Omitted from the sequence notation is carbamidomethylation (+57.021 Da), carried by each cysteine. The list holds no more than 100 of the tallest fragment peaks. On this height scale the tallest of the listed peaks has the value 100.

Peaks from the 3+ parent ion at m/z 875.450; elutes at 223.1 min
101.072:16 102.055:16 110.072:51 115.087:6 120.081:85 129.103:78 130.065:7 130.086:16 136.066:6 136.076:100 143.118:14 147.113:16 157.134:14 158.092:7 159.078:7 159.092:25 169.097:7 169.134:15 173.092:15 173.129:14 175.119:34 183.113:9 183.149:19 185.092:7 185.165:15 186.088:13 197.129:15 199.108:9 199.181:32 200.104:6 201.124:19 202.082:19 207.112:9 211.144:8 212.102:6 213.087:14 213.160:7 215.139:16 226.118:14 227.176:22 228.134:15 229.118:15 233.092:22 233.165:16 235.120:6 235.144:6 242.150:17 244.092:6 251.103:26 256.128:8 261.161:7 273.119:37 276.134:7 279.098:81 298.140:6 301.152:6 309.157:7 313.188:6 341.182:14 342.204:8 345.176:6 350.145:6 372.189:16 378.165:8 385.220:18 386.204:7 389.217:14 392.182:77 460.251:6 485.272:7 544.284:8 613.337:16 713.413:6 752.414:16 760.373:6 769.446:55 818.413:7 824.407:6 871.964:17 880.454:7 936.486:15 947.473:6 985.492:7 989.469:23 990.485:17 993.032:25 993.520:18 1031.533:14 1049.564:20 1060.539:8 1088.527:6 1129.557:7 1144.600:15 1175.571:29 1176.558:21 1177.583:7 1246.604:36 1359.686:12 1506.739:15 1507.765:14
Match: YDLLVSNAIQFLASVCERPHYK isolated at M+1
Confidence: 70%
Runners-up: YDLLVSNAIQ[Deamidated]FLASVCERPHYK (15%); anything else (15%)
From protein: Exportin-2 (CSE1L, P55060)
Explained peaks for the leading candidate: 147.113 [y1 +K], 544.284 [y4 +PHY], 989.469 [y7 +CER], 1088.527 [y8 +V], 1175.571 [y9 +S], 1246.604 [y10 +A], 1359.686 [y11 +L], 1506.739 [y12 +F], 279.098 [b2 +YD], 392.182 [b3 +L], 129.103 [y1-H2O], 130.086 [y1-NH3], 1031.533 [b18-H2O++], 251.103 [a2], 273.119 [SNA internal], 301.152 [VSN internal], 313.188 [AIQ internal], 342.204 [DLL internal], 372.189 [VSNA internal], 386.204 [SNAI internal], 389.217 [IQF internal], 101.072 [imm Q], 102.055 [imm E], 110.072 [imm H], 120.081 [imm F], 136.076 [imm Y]

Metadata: The analysed material came from Homo sapiens. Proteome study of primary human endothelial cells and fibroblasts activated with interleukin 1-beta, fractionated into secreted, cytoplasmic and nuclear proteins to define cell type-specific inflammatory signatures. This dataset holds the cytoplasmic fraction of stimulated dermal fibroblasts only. Sample conditions: material: primary fibroblasts; treatment: interleukin 1-beta; extract: cytoplasmic fraction; method: Q Exactive, data-dependent, label-free. The sample was digested using trypsin. These are HCD spectra.